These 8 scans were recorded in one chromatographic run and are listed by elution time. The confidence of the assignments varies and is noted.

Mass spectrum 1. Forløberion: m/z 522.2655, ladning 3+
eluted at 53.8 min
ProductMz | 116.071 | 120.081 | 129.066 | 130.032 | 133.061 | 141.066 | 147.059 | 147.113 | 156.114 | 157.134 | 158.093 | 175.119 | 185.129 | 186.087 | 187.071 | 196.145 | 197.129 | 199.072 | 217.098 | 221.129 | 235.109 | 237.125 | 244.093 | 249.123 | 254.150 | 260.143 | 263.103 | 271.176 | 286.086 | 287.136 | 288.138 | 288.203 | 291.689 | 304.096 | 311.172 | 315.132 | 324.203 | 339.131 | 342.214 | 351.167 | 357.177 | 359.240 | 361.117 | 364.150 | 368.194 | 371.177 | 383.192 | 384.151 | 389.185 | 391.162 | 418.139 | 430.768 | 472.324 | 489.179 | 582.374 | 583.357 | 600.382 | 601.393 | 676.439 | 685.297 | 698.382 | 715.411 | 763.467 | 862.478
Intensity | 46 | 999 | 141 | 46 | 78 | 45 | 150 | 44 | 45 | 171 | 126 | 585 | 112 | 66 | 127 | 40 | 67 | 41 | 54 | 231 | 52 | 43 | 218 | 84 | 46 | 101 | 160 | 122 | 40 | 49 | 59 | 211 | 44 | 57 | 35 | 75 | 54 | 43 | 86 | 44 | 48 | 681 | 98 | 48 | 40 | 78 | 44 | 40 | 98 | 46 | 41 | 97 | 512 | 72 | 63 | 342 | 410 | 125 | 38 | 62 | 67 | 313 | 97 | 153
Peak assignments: [(175.119, "y1+"), (288.203, "y2+"), (359.240, "y3+"), (472.324, "y4+"), (600.382, "y5+"), (715.411, "y6+"), (862.478, "y7+"), (129.066, "b2+"), (186.087, "b3+"), (315.132, "b4+"), (489.179, "b5+"), (271.176, "y2-NH3+"), (342.214, "y3-NH3+"), (583.357, "y5-NH3+"), (698.382, "y6-NH3+"), (685.297, "b7-H2O+"), (158.093, "a3+"), (287.136, "a4+"), (157.134, "int LA-CO"), (185.129, "int LA"), (187.071, "int GE"), (221.129, "int TF-CO"), (235.109, "int FD-CO"), (244.093, "int DQ"), (249.123, "int TF"), (260.143, "int C(+71.04)L-CO"), (263.103, "int FD"), (286.086, "int EC(+71.04)-H2O"), (288.138, "int C(+71.04)L"), (304.096, "int EC(+71.04)"), (357.177, "int DQL"), (361.117, "int GEC(+71.04)"), (364.150, "int TFD"), (371.177, "int C(+71.04)LT-H2O"), (389.185, "int C(+71.04)LT"), (391.162, "int FDQ"), (418.139, "int GGEC(+71.04)"), (120.081, "Imm-F")]
Call: AGGEC(+71.04)LTFDQLALR
Assignment confidence: 0.70
Competing matches: something unlisted (confidence 0.30)

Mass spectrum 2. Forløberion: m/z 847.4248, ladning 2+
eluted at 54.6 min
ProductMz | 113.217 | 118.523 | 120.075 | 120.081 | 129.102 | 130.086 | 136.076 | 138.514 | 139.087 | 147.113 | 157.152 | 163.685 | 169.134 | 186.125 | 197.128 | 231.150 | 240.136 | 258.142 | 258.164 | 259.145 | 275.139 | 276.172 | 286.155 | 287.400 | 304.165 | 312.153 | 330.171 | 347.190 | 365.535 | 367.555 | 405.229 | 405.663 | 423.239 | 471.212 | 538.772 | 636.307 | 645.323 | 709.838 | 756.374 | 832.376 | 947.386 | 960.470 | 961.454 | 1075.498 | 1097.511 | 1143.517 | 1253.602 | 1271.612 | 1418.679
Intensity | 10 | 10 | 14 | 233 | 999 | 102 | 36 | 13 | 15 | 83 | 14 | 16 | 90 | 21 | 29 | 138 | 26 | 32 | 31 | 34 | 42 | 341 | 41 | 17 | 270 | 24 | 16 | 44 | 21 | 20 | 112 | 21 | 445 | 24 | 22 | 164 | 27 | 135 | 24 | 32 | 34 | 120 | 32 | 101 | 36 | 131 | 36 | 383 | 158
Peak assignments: [(147.113, "y1+"), (347.190, "y3+"), (960.470, "y8+"), (1075.498, "y9+"), (1271.612, "y11+"), (636.307, "y11++"), (276.172, "b2+"), (423.239, "b3+"), (1418.679, "b12+"), (709.838, "b12++"), (129.102, "y1-H2O+"), (130.086, "y1-NH3+"), (258.142, "y2-H2O+"), (330.171, "y3-NH3+"), (1253.602, "y11-H2O+"), (258.164, "b2-H2O+"), (259.145, "b2-NH3+"), (405.229, "b3-H2O+"), (169.134, "int PV-CO"), (197.128, "int PV"), (312.153, "int PVD"), (120.081, "Imm-F"), (136.076, "Imm-Y")]
Call: FKFPVDSVELYAEK, carrying a sodium ion in place of a proton (+21.982 Da) at an undetermined site
Assignment confidence: 0.90

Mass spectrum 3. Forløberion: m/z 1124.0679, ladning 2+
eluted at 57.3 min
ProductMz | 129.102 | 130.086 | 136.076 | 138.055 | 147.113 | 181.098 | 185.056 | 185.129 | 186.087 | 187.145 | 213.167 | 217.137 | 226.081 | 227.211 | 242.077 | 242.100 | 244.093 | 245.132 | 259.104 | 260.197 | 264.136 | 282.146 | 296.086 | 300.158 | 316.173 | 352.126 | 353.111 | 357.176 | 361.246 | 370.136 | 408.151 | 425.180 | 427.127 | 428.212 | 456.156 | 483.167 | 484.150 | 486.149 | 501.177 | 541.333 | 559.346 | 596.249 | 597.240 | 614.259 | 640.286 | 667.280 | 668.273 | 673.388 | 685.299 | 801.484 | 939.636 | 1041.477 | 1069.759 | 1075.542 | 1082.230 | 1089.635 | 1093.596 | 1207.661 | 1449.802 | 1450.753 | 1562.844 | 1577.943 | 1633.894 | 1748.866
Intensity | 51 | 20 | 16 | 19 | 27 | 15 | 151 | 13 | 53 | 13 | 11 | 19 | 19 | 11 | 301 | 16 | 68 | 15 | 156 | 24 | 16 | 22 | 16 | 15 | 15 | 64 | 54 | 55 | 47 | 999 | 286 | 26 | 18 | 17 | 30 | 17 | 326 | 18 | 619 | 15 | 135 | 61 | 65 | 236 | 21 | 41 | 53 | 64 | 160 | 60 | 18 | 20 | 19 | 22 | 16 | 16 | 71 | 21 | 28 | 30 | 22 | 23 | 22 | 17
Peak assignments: [(147.113, "y1+"), (260.197, "y2+"), (361.246, "y3+"), (559.346, "y5+"), (673.388, "y6+"), (801.484, "y7+"), (1093.596, "y9+"), (1562.844, "y13+"), (1633.894, "y14+"), (185.056, "b2+"), (242.077, "b3+"), (370.136, "b4+"), (501.177, "b5+"), (614.259, "b6+"), (685.299, "b7+"), (1041.477, "b10+"), (129.102, "y1-H2O+"), (130.086, "y1-NH3+"), (541.333, "y5-H2O+"), (352.126, "b4-H2O+"), (353.111, "b4-NH3+"), (483.167, "b5-H2O+"), (484.150, "b5-NH3+"), (596.249, "b6-H2O+"), (597.240, "b6-NH3+"), (668.273, "b7-NH3+"), (185.129, "int LA"), (186.087, "int GQ"), (217.137, "int ML-CO"), (226.081, "int NE-H2O"), (244.093, "int NE"), (245.132, "int ML"), (282.146, "int PTT-H2O"), (300.158, "int PTT"), (357.176, "int INE"), (428.212, "int AINE"), (136.076, "Imm-Y")]
Call: SN(-17.03)GQMLAINEIYEKNPTTIK
Assignment confidence: 0.70
Competing matches: something unlisted (confidence 0.30)

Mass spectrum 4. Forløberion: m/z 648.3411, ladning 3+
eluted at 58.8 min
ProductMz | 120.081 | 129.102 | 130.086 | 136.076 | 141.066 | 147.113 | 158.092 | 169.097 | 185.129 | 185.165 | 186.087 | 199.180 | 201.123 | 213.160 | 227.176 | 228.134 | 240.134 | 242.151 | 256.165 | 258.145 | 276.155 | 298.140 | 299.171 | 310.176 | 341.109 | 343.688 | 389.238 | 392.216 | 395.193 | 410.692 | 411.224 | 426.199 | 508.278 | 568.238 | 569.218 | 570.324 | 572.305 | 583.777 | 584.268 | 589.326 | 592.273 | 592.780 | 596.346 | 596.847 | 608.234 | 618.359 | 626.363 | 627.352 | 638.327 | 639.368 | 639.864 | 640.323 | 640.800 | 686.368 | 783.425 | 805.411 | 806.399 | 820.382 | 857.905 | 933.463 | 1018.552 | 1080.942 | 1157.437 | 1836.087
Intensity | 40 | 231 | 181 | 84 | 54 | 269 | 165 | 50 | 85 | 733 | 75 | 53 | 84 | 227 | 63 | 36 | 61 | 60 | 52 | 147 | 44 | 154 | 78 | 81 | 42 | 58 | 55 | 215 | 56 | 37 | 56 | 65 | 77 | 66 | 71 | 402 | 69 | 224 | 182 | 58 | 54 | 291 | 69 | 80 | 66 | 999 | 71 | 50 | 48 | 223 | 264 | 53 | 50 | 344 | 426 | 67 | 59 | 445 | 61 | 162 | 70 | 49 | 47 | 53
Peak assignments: [(147.113, "y1+"), (276.155, "y2+"), (389.238, "y3+"), (686.368, "y6+"), (343.688, "y6++"), (783.425, "y7+"), (392.216, "y7++"), (213.160, "b2+"), (592.273, "b5+"), (820.382, "b7+"), (933.463, "b8+"), (129.102, "y1-H2O+"), (130.086, "y1-NH3+"), (258.145, "y2-H2O+"), (185.165, "a2+"), (298.140, "int PAE"), (395.193, "int PPAE"), (411.224, "int PAEL"), (508.278, "int PPAEL")]
Call: VLQNDIDLLNPPAELEK and a sodium ion in place of a proton (+21.982 Da), position not fixed by the fragments
Assignment confidence: 0.90

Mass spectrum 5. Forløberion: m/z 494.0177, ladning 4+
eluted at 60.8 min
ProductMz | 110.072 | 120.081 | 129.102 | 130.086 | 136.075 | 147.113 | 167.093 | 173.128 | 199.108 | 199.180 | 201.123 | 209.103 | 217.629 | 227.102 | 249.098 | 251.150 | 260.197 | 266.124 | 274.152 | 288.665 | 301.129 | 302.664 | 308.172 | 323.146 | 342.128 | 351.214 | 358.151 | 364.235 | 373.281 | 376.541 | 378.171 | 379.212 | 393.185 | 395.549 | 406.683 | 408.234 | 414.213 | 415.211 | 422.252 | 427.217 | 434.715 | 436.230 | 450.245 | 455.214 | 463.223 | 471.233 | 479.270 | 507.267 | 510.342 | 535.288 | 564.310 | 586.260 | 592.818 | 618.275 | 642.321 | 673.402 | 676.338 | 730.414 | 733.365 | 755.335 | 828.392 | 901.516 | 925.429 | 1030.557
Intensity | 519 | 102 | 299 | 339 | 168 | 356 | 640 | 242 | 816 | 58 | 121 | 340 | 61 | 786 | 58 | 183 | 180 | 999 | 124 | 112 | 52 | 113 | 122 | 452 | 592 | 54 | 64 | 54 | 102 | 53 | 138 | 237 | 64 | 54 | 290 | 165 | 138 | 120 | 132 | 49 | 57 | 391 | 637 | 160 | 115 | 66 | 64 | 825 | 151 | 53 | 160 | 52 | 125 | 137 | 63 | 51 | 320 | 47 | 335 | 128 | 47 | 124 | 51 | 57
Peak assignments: [(147.113, "y1+"), (260.197, "y2+"), (373.281, "y3+"), (510.342, "y4+"), (673.402, "y5+"), (901.516, "y7+"), (1030.557, "y8+"), (564.310, "y9++"), (376.541, "y9+++"), (266.124, "b2+"), (323.146, "b3+"), (436.230, "b4+"), (507.267, "b5+"), (302.664, "b6++"), (733.365, "b7+"), (129.102, "y1-H2O+"), (130.086, "y1-NH3+"), (408.234, "a4+"), (479.270, "a5+"), (308.172, "int HGL"), (342.128, "int PED"), (364.235, "int HLI"), (379.212, "int HGLA"), (414.213, "int LYH"), (455.214, "int IPED"), (618.275, "int PEDLY"), (755.335, "int PEDLYH"), (110.072, "Imm-H"), (136.075, "Imm-Y")]
Call: (+57.02)-AHGLAPEIPEDLYHLIK
Assignment confidence: 0.40
Competing matches: AH(+57.02)GLAPEIPEDLYHLIK (confidence 0.35); something unlisted (confidence 0.25)
Positional isomers that this scan does not fully resolve.

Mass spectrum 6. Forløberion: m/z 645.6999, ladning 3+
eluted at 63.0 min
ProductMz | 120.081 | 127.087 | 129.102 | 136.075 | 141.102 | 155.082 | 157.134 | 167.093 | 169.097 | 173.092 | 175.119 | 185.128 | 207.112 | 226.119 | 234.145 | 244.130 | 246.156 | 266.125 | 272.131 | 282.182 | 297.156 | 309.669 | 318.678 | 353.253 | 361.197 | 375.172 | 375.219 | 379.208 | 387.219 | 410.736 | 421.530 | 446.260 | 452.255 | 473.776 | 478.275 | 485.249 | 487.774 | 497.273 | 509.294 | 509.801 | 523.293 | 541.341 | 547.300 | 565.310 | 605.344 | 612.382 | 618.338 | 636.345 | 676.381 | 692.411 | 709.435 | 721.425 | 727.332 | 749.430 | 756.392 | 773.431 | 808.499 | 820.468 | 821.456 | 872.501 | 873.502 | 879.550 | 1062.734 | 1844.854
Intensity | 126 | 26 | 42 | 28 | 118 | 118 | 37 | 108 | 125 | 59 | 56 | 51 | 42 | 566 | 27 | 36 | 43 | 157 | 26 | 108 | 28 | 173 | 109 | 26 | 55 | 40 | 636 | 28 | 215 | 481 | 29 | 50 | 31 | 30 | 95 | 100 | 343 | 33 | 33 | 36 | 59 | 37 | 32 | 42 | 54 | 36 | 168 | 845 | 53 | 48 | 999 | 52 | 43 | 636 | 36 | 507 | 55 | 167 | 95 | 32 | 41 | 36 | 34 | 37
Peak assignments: [(175.119, "y1+"), (246.156, "y2+"), (605.344, "y5+"), (676.381, "y6+"), (773.431, "y7+"), (387.219, "y7++"), (872.501, "y8+"), (266.125, "b2+"), (379.208, "b3+"), (478.275, "b4+"), (565.310, "b5+"), (636.345, "b6+"), (318.678, "b6++"), (749.430, "b7+"), (375.219, "b7++"), (820.468, "b8+"), (410.736, "b8++"), (446.260, "b9++"), (541.341, "y5-CH4SO+"), (612.382, "y6-CH4SO+"), (709.435, "y7-CH4SO+"), (808.499, "y8-CH4SO+"), (361.197, "b3-H2O+"), (547.300, "b5-H2O+"), (618.338, "b6-H2O+"), (309.669, "b6-H2O++"), (873.502, "b9-H2O+"), (487.774, "b10-H2O++"), (523.293, "b11-H2O++"), (167.093, "a1+"), (141.102, "int PA-CO"), (155.082, "int AT-H2O"), (157.134, "int AI-CO"), (169.097, "int PA"), (173.092, "int AT"), (185.128, "int AI"), (226.119, "int AAT-H2O"), (244.130, "int AAT"), (282.182, "int PAL")]
Call: (+57.02)-HAIVSAIAATAVPALVM(+15.99)AR
Assignment confidence: 0.55
Competing matches: H(+57.02)AIVSAIAATAVPALVM(+15.99)AR (confidence 0.15); something unlisted (confidence 0.30)
Positional isomers that this scan does not fully resolve.

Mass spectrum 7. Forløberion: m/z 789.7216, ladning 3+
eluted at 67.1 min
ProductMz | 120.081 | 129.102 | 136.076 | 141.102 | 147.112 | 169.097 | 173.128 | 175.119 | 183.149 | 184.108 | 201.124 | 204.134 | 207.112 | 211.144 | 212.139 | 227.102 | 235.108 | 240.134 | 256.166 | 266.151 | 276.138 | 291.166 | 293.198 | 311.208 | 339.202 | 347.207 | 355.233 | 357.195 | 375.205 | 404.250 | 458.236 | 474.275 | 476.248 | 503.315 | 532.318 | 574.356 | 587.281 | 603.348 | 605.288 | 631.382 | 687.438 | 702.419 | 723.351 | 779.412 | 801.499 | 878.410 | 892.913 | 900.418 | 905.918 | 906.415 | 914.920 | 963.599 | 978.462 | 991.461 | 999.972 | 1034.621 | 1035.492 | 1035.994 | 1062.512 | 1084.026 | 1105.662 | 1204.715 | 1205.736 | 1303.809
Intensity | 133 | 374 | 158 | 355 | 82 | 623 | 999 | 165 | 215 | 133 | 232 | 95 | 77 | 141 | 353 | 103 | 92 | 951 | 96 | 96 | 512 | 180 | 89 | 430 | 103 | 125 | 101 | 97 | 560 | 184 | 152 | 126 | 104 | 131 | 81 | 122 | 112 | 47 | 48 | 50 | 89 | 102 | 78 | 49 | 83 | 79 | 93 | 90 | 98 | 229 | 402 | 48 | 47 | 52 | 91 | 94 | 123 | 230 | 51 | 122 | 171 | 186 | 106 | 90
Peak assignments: [(175.119, "y1+"), (347.207, "y3+"), (476.248, "y4+"), (605.288, "y5+"), (914.920, "y17++"), (999.972, "y19++"), (1035.492, "y20++"), (1084.026, "y21++"), (201.124, "b2+"), (458.236, "y4-H2O+"), (587.281, "y5-H2O+"), (905.918, "y17-H2O++"), (906.415, "y17-NH3++"), (991.461, "y19-NH3++"), (173.128, "a2+"), (240.134, "int PAA"), (339.202, "int VPAA"), (120.081, "Imm-F"), (1035.994, "y20++ isotope")]
Call: TVPAAVPAIVFLSGGQSEEEATR and a calcium ion in place of two protons (+37.947 Da), position not fixed by the fragments
Assignment confidence: 0.40
Competing matches: something unlisted (confidence 0.60)

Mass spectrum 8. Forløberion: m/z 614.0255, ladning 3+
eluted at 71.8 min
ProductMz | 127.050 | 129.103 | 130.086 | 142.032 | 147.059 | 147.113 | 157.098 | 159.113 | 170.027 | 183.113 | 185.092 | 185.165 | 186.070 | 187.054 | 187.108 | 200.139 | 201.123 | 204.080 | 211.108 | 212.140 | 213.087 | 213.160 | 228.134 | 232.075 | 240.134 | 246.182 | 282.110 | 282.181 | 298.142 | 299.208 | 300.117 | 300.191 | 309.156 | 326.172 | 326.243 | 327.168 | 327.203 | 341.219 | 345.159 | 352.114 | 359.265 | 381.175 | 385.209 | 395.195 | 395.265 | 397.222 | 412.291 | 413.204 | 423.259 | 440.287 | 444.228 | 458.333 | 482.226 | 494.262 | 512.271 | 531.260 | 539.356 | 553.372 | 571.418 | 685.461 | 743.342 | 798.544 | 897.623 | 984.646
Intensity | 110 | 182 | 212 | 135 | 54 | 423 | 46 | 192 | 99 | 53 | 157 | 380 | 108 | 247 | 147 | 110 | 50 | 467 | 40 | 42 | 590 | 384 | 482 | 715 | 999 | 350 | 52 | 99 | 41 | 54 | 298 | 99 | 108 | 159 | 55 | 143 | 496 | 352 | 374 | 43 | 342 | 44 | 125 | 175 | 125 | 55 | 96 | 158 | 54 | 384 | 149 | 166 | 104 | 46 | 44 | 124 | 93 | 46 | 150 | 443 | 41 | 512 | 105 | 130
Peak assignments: [(147.113, "y1+"), (246.182, "y2+"), (359.265, "y3+"), (458.333, "y4+"), (571.418, "y5+"), (685.461, "y6+"), (798.544, "y7+"), (984.646, "y9+"), (232.075, "b2+"), (345.159, "b3+"), (444.228, "b4+"), (531.260, "b5+"), (743.342, "b7+"), (129.103, "y1-H2O+"), (130.086, "y1-NH3+"), (204.080, "a2+"), (282.110, "int SPD-H2O"), (282.181, "int IVS-H2O"), (300.117, "int SPD"), (300.191, "int IVS"), (326.172, "int PDL"), (326.243, "int LVI"), (327.203, "int VLN"), (341.219, "int LNL"), (413.204, "int SPDL"), (440.287, "int VLNL"), (512.271, "int PDLSV")]
Call: GC(+71.04)IVSPDLSVLNLVIVK
Assignment confidence: 0.75
Competing matches: something unlisted (confidence 0.25)

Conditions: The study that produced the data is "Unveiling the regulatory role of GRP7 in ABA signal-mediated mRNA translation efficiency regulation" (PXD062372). Material from Arabidopsis thaliana was analysed. The study examines how abscisic acid signalling regulates mRNA translation efficiency in Arabidopsis through the RNA-binding proteins GRP7 and GRP8. In this proteomics part, FLAG-tagged ribosomal protein eL18 was immunoprecipitated from transgenic seedlings to identify ribosome-associated proteins, with wild-type Col-0 seedlings as the negative control. The sample: material: seedlings, 3 days old; strain: Col-0; genotype: pACTIN2::FLAG-eL18y transgenic; extract: anti-FLAG immunoprecipitate; method: in-gel digest, nanoLC-MS/MS Q Exactive. The proteins were cleaved with trypsin. For these spectra the fragmentation method was HCD.